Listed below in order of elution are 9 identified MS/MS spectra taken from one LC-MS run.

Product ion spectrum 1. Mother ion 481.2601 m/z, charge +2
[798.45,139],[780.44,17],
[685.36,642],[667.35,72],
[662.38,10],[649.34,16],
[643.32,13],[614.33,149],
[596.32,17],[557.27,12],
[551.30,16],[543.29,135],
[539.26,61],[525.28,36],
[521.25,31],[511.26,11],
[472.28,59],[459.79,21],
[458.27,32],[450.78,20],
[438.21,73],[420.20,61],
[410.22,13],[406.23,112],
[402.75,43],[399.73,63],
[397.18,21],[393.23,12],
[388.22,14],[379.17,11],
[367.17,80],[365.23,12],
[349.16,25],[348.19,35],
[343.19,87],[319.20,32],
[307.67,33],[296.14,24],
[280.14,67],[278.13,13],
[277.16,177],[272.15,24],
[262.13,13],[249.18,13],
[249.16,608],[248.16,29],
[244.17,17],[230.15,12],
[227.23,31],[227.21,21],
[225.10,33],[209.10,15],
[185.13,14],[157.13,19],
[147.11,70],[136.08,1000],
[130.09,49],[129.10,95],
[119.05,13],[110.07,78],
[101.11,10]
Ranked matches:
  YLAAHSATK (confidence 99%)
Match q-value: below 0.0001; Protein match: Vitellogenin 6 precursor (vtg6, A0A8M1NG90); Taxon: Danio rerio
Peaks accounted for:
m/z 101.11: imm(K)
m/z 110.07: imm(H)
m/z 129.10: y1-H2O
m/z 130.09: y1-NH3
m/z 136.08: imm(Y)
m/z 147.11: y1
m/z 157.13: internal LA-CO
m/z 185.13: internal LA
m/z 209.10: internal AH
m/z 225.10: internal HS
m/z 230.15: y2-H2O
m/z 248.16: y2
m/z 249.16: a2
m/z 272.15: y5 2+
m/z 277.16: b2
m/z 278.13: internal AHS-H2O
m/z 280.14: internal AAH
m/z 296.14: internal AHS
m/z 307.67: y6 2+
m/z 319.20: y3
m/z 343.19: y7 2+
m/z 348.19: b3
m/z 367.17: internal AAHS
m/z 388.22: y4-H2O
m/z 393.23: internal LAAH
m/z 397.18: internal HSAT
m/z 399.73: y8 2+
m/z 406.23: y4
m/z 525.28: y5-H2O
m/z 543.29: y5
m/z 596.32: y6-H2O
m/z 614.33: y6
m/z 643.32: b6
m/z 667.35: y7-H2O
m/z 685.36: y7
m/z 780.44: y8-H2O
m/z 798.45: y8

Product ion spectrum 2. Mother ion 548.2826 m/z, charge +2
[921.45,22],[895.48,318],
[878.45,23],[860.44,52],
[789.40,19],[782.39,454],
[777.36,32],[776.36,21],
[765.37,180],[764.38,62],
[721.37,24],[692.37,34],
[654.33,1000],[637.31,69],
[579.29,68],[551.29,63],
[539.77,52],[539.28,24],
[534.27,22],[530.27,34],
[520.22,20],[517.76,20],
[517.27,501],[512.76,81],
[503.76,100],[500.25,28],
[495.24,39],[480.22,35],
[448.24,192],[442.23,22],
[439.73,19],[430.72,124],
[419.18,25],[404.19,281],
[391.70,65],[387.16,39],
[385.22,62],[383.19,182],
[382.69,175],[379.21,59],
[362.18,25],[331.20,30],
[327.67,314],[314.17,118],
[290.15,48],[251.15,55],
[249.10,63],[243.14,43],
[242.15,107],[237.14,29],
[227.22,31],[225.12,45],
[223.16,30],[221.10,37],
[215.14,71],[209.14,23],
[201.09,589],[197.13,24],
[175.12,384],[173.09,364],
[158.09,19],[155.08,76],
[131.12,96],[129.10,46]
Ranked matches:
  AELQHLNDR (confidence 99%)
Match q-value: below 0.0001
Peaks accounted for:
m/z 158.09: y1-NH3
m/z 173.09: a2
m/z 175.12: y1
m/z 201.09: b2
m/z 215.14: internal EL-CO
m/z 223.16: internal HL-CO
m/z 225.12: internal EL-H2O
m/z 242.15: internal LQ
m/z 243.14: internal EL
m/z 251.15: internal HL
m/z 290.15: y2
m/z 314.17: b3
m/z 327.67: y5 2+
m/z 379.21: internal LQH
m/z 382.69: y6-H2O 2+
m/z 383.19: y6-NH3 2+
m/z 387.16: y3-NH3
m/z 391.70: y6 2+
m/z 404.19: y3
m/z 439.73: y7-NH3 2+
m/z 442.23: b4
m/z 448.24: y7 2+
m/z 480.22: internal HLND
m/z 500.25: y4-NH3
m/z 503.76: y8-H2O 2+
m/z 512.76: y8 2+
m/z 517.27: y4
m/z 539.28: precursor-H2O 2+
m/z 539.77: precursor-NH3 2+
m/z 551.29: a5
m/z 579.29: b5
m/z 637.31: y5-NH3
m/z 654.33: y5
m/z 692.37: b6
m/z 764.38: y6-H2O
m/z 765.37: y6-NH3
m/z 782.39: y6
m/z 789.40: b7-NH3
m/z 878.45: y7-NH3
m/z 895.48: y7
m/z 921.45: b8

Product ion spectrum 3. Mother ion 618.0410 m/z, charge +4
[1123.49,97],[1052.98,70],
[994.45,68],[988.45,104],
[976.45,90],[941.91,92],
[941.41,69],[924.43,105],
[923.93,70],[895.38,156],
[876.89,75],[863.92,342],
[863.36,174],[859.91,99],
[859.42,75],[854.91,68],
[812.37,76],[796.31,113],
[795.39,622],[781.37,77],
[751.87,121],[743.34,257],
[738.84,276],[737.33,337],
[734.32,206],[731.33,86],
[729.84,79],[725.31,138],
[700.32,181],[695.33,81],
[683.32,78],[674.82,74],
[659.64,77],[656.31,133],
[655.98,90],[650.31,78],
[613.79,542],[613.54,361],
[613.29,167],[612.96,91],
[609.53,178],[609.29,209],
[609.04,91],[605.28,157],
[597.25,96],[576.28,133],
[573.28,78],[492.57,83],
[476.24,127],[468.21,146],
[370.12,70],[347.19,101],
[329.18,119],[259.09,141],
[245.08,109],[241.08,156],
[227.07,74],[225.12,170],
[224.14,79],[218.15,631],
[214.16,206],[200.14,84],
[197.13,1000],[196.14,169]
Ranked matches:
  QLEDEQHSLREQLEEEEEAK (confidence 99%)
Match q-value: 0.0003; Protein match: Myosin-9 isoform X1 (myh9b, A0AC58J082); Taxon: Danio rerio
Peaks accounted for:
m/z 200.14: y2-H2O
m/z 214.16: a2
m/z 218.15: y2
m/z 224.14: b2-H2O
m/z 225.12: b2-NH3
m/z 227.07: internal ED-H2O
m/z 241.08: internal EE-H2O
m/z 245.08: internal ED
m/z 259.09: internal EE
m/z 329.18: y3-H2O
m/z 347.19: y3
m/z 468.21: b4-H2O
m/z 476.24: y4
m/z 576.28: y14 3+
m/z 597.25: b5-H2O
m/z 605.28: y5
m/z 613.54: precursor-H2O 4+
m/z 613.79: precursor-NH3 4+
m/z 674.82: b11-NH3 2+
m/z 683.32: b11 2+
m/z 695.33: y11 2+
m/z 700.32: y17 3+
m/z 725.31: b6-H2O
m/z 734.32: y6
m/z 738.84: b12-NH3 2+
m/z 743.34: y18 3+
m/z 751.87: y12 2+
m/z 795.39: y13 2+
m/z 854.91: y14-H2O 2+
m/z 859.42: b14-H2O 2+
m/z 859.91: b14-NH3 2+
m/z 863.36: y7
m/z 863.92: y14 2+
m/z 923.93: b15-H2O 2+
m/z 924.43: b15-NH3 2+
m/z 976.45: y8
m/z 988.45: b16-H2O 2+
m/z 1052.98: b17-H2O 2+

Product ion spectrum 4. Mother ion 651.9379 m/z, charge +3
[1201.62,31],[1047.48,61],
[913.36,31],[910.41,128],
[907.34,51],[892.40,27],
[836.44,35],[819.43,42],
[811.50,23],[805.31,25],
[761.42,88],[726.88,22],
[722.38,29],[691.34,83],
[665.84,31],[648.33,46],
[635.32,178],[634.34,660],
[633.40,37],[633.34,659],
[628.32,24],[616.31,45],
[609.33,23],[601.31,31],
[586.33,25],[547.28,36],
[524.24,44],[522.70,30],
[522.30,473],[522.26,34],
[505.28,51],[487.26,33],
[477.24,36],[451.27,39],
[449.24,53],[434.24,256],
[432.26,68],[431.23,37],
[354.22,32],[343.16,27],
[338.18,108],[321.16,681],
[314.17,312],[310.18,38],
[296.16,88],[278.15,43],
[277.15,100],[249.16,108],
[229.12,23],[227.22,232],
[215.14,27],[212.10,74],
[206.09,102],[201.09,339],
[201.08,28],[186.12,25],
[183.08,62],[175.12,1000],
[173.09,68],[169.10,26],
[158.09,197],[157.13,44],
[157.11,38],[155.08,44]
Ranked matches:
  KTDC[+45.9877]YSYHC[+45.9877]LTDVSAR (confidence 90%)
Protein match: Uncharacterized protein LOC100126138 precursor (si:ch211-12h2.8, A0A8N7UZ82); Taxon: Danio rerio
Peaks accounted for:
m/z 157.11: y1-H2O
m/z 158.09: y1-NH3
m/z 173.09: b3 2+
m/z 175.12: y1
m/z 432.26: y4
m/z 522.70: b8 2+
m/z 524.24: y9 2+
m/z 547.28: y5
m/z 648.33: y6
m/z 761.42: y7
m/z 892.40: y8-H2O
m/z 907.34: b7
m/z 910.41: y8
m/z 913.36: y15 2+
m/z 1047.48: y9

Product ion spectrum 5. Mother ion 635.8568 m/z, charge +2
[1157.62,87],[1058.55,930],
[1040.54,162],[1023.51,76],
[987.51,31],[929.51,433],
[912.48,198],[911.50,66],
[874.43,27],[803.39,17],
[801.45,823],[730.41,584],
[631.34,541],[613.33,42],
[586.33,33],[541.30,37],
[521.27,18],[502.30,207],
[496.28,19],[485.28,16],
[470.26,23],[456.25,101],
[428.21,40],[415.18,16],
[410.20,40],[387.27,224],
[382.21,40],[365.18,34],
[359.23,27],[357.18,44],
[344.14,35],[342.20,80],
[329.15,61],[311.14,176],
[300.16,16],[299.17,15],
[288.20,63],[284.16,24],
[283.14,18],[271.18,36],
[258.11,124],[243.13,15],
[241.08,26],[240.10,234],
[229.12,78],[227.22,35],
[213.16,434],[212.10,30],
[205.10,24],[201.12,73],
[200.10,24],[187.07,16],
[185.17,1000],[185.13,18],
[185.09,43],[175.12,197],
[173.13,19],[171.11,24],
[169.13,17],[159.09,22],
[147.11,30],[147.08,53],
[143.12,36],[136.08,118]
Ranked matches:
  LVEQAVEDVLR (confidence 99%)
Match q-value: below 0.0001; Protein match: NAD kinase 2, mitochondrial (nadk2, A0A8M2B840); Taxon: Danio rerio
Peaks accounted for:
m/z 143.12: internal AV-CO
m/z 171.11: internal AV
m/z 175.12: y1
m/z 185.17: a2
m/z 200.10: internal QA
m/z 201.12: internal VE-CO
m/z 213.16: b2
m/z 229.12: internal VE
m/z 240.10: internal EQ-H2O
m/z 258.11: internal EQ
m/z 271.18: y2-NH3
m/z 288.20: y2
m/z 299.17: internal QAV
m/z 300.16: internal AVE
m/z 311.14: internal EQA-H2O
m/z 329.15: internal EQA
m/z 342.20: b3
m/z 344.14: internal VED
m/z 357.18: internal VEQ
m/z 387.27: y3
m/z 415.18: internal AVED
m/z 428.21: internal VEQA
m/z 456.25: y8-H2O 2+
m/z 470.26: b4
m/z 485.28: y4-NH3
m/z 502.30: y4
m/z 521.27: y9-NH3 2+
m/z 541.30: b5
m/z 613.33: y5-H2O
m/z 631.34: y5
m/z 730.41: y6
m/z 801.45: y7
m/z 911.50: y8-H2O
m/z 912.48: y8-NH3
m/z 929.51: y8
m/z 1040.54: y9-H2O
m/z 1058.55: y9
m/z 1157.62: y10

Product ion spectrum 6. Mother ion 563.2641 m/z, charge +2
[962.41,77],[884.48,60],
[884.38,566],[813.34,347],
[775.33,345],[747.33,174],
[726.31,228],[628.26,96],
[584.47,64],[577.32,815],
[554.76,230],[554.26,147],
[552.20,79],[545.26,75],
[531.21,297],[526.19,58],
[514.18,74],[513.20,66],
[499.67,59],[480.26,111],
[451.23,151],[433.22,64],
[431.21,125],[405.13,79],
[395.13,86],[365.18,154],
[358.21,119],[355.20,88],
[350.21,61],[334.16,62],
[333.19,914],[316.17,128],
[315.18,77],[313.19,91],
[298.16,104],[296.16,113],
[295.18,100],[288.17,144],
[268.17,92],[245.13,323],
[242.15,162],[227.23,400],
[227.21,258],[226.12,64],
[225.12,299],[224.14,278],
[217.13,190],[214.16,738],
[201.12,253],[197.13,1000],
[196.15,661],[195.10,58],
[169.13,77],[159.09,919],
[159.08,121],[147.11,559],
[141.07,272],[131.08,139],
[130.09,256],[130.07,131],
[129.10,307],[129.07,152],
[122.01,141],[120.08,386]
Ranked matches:
  QLASC[+45.9877]PFWK (confidence 90%)
Protein match: Tudor domain-containing protein 7A (tdrd7a, A6NAF9); Taxon: Danio rerio
Peaks accounted for:
m/z 120.08: imm(F)
m/z 129.10: y1-H2O
m/z 130.09: y1-NH3
m/z 131.08: internal AS-CO
m/z 141.07: internal AS-H2O
m/z 147.11: y1
m/z 159.08: internal AS
m/z 159.09: imm(W)
m/z 214.16: a2
m/z 217.13: internal PF-CO
m/z 224.14: b2-H2O
m/z 225.12: b2-NH3
m/z 242.15: b2
m/z 245.13: internal PF
m/z 295.18: b3-H2O
m/z 296.16: b3-NH3
m/z 313.19: b3
m/z 315.18: y2-H2O
m/z 316.17: y2-NH3
m/z 333.19: y2
m/z 334.16: internal FW
m/z 405.13: internal ASC[+45.9877]P
m/z 431.21: internal PFW
m/z 480.26: y3
m/z 531.21: b5-H2O
m/z 554.26: precursor-H2O 2+
m/z 577.32: y4
m/z 628.26: b6-H2O
m/z 726.31: y5
m/z 775.33: b7-H2O
m/z 813.34: y6
m/z 884.38: y7

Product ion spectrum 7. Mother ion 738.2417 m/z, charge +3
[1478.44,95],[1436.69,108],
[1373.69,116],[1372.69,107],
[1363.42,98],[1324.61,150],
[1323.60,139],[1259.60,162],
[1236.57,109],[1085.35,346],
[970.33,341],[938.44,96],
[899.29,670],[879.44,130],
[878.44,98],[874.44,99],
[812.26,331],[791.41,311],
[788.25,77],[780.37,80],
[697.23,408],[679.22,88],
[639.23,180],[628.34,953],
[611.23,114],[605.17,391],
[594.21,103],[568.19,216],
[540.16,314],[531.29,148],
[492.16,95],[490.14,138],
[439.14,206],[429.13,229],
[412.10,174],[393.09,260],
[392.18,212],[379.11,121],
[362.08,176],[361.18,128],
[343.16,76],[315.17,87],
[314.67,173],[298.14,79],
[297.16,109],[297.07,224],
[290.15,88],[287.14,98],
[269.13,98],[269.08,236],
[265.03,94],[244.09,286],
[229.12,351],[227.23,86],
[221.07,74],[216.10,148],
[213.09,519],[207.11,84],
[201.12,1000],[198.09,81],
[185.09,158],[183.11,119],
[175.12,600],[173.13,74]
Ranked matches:
  FC[+45.9877]DQVPDC[+45.9877]QDASDEEC[+45.9877]DR (confidence 90%)
Protein match: Uncharacterized protein si:dkey-88l16.3 isoform X1 (si:dkey-88l16.3, A0AC58GLH5); Taxon: Danio rerio
Peaks accounted for:
m/z 175.12: y1
m/z 269.08: a2
m/z 290.15: y2
m/z 297.07: b2
m/z 343.16: internal DQV
m/z 362.08: internal PDC[+45.9877]
m/z 393.09: internal C[+45.9877]DQ
m/z 412.10: b3
m/z 439.14: y3
m/z 490.14: internal PDC[+45.9877]Q
m/z 492.16: internal C[+45.9877]DQV
m/z 540.16: b4
m/z 568.19: y4
m/z 605.17: internal PDC[+45.9877]QD
m/z 611.23: a5
m/z 639.23: b5
m/z 679.22: y5-H2O
m/z 697.23: y5
m/z 812.26: y6
m/z 899.29: y7
m/z 970.33: y8
m/z 1085.35: y9

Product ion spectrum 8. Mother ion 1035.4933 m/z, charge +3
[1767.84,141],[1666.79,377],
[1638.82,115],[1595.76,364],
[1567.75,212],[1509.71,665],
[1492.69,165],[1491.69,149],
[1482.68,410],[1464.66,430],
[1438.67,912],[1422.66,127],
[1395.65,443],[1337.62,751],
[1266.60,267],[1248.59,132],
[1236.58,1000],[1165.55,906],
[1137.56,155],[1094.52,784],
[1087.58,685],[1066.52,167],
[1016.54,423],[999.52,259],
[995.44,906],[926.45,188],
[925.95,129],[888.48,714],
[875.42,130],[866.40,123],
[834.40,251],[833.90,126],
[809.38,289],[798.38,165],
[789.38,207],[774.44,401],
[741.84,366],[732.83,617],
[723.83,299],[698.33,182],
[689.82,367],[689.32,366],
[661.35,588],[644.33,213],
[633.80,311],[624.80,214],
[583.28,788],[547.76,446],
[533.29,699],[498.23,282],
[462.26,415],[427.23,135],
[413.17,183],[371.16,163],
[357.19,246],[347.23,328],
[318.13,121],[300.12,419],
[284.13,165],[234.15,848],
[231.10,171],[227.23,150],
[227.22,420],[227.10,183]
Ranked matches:
  AERPEPEGEVATESLATTC[+45.9877]AQNLQADISK (confidence 90%)
Protein match: A kinase (PRKA) anchor protein 1b isoform X1 (akap1b, A0AC58HB09); Taxon: Danio rerio
Peaks accounted for:
m/z 227.10: internal PE
m/z 231.10: internal TE
m/z 234.15: y2
m/z 284.13: internal PEG
m/z 300.12: internal TES-H2O
m/z 318.13: internal TES
m/z 347.23: y3
m/z 357.19: b3
m/z 413.17: internal EPEG
m/z 427.23: internal AQNL
m/z 462.26: y4
m/z 498.23: b9 2+
m/z 533.29: y5
m/z 547.76: b10 2+
m/z 583.28: b5
m/z 624.80: b12-H2O 2+
m/z 633.80: b12 2+
m/z 644.33: y6-NH3
m/z 661.35: y6
m/z 689.32: b13-H2O 2+
m/z 689.82: b13-H2O 2+ M+1
m/z 698.33: b13 2+
m/z 732.83: b14-H2O 2+
m/z 741.84: b14 2+
m/z 774.44: y7
m/z 789.38: b15-H2O 2+
m/z 798.38: b15 2+
m/z 809.38: b7
m/z 833.90: b16 2+
m/z 834.40: b16 2+ M+1
m/z 866.40: b8
m/z 875.42: b17-H2O 2+
m/z 888.48: y8
m/z 925.95: b18-H2O 2+
m/z 926.45: b18-H2O 2+ M+1
m/z 995.44: b9
m/z 999.52: y9-NH3
m/z 1016.54: y9
m/z 1066.52: a10
m/z 1087.58: y10
m/z 1094.52: b10
m/z 1137.56: a11
m/z 1165.55: b11
m/z 1236.58: y11
m/z 1248.59: b12-H2O
m/z 1266.60: b12
m/z 1337.62: y12
m/z 1395.65: b13
m/z 1438.67: y13
m/z 1464.66: b14-H2O
m/z 1482.68: b14
m/z 1491.69: y14-H2O
m/z 1492.69: y14-NH3
m/z 1509.71: y14
m/z 1595.76: b15
m/z 1666.79: b16
m/z 1767.84: b17

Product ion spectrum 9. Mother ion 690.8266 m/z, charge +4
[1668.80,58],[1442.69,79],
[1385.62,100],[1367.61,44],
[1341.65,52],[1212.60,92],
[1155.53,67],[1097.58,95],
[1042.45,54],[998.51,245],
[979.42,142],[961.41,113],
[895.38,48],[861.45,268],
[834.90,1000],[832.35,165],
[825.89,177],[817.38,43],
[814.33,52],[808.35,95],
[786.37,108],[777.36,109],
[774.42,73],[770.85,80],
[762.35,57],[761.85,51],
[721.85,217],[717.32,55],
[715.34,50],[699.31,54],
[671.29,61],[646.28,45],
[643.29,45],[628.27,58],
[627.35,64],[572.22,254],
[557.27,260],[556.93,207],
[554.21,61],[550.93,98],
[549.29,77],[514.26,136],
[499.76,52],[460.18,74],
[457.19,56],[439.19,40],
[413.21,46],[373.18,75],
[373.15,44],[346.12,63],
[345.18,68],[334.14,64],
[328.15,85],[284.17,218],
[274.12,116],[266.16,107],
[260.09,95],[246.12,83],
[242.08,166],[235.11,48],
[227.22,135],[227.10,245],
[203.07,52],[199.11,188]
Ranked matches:
  DSGLSWADFIPETEDVHSFITEHK (confidence 99%)
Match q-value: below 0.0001; Protein match: Eukaryotic translation initiation factor 4 gamma 3 isoform X1 (eif4g3b, A0AC58IL91); Taxon: Danio rerio
Peaks accounted for:
m/z 199.11: internal PE-CO
m/z 203.07: b2
m/z 227.10: internal PE
m/z 235.11: internal SF
m/z 242.08: b3-H2O
m/z 246.12: internal SW-CO
m/z 260.09: b3
m/z 266.16: y2-H2O
m/z 274.12: internal SW
m/z 284.17: y2
m/z 328.15: internal PET
m/z 334.14: internal ADF
m/z 345.18: a4
m/z 346.12: internal TED
m/z 373.18: b4
m/z 413.21: y3
m/z 457.19: internal PETE
m/z 460.18: internal SWAD
m/z 499.76: y8 2+
m/z 514.26: y4
m/z 549.29: y9 2+
m/z 556.93: y14 3+
m/z 557.27: y14 3+ M+1
m/z 572.22: internal PETED
m/z 627.35: y5
m/z 628.27: b6-H2O
m/z 646.28: b6
m/z 671.29: internal PETEDV
m/z 699.31: b7-H2O
m/z 717.32: b7
m/z 721.85: y12 2+
m/z 774.42: y6
m/z 777.36: y13-H2O 2+
m/z 786.37: y13 2+
m/z 814.33: b8-H2O
m/z 825.89: y14-H2O 2+
m/z 832.35: b8
m/z 834.90: y14 2+
m/z 861.45: y7
m/z 961.41: b9-H2O
m/z 979.42: b9
m/z 998.51: y8
m/z 1097.58: y9
m/z 1212.60: y10
m/z 1341.65: y11
m/z 1442.69: y12
m/z 1668.80: y14

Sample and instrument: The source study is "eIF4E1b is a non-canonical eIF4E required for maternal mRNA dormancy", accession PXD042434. Species sampled: Danio rerio. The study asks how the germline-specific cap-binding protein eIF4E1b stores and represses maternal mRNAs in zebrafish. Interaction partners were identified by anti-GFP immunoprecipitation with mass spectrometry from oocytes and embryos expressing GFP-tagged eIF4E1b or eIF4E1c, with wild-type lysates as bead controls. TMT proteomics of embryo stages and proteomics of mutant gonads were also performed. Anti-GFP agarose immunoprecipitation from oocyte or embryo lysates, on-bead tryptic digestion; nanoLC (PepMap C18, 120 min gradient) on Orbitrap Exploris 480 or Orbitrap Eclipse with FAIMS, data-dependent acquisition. Proteins were subjected to digestion with trypsin. The fragmentation method was HCD.